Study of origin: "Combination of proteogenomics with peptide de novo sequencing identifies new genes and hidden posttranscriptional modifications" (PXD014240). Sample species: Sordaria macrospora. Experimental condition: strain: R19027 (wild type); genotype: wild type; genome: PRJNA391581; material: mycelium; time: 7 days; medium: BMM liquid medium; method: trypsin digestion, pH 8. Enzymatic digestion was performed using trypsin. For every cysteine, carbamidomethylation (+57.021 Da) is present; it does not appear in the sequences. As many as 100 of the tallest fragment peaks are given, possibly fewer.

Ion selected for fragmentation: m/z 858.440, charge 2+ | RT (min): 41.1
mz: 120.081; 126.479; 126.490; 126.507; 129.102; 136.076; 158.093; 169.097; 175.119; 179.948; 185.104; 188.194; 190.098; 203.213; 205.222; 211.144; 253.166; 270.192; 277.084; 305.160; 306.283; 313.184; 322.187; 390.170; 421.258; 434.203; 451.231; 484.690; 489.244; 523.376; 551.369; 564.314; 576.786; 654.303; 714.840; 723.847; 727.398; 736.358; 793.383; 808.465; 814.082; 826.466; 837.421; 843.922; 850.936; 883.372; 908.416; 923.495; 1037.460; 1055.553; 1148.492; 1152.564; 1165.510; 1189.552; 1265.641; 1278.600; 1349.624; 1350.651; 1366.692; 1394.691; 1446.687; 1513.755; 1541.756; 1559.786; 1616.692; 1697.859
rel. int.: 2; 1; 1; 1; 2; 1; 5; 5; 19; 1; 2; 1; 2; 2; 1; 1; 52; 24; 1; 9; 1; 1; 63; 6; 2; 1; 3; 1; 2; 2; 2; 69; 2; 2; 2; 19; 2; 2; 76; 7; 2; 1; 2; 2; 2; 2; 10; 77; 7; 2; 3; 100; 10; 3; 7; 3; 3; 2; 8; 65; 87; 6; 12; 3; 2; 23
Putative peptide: IRPAIQEDGGDIEFR - 0.99
Elemental formula: C74H118N22O25; Calculated mass: 1714.8638 Da; Share of listed intensity explained: 91%; Bonds covered: 12 of 14; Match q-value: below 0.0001; Precursor neutral mass: 1714.865 Da
Fragment assignments:
imm F 120.081
y_1-NH3 158.093
internal-PA 169.097
y_1 175.119
b_2-NH3 253.166
b_2 270.192
y_2-NH3 305.160
y_2 322.187
b_4-NH3 421.258
y_3-NH3 434.203
y_3 451.231
b_5 551.369
y_4 564.314
b_11²⁺ 576.786
y_13-H2O²⁺ 714.840
y_13²⁺ 723.847
y_6 736.358
y_7 793.383
b_7 808.465
y_8 908.416
b_8 923.495
y_9 1037.460
y_10-NH3 1148.492
b_11 1152.564
y_10 1165.510
b_12 1265.641
y_11 1278.600
y_12 1349.624
a_13 1366.692
b_13 1394.691
y_13 1446.687
a_14 1513.755
b_14 1541.756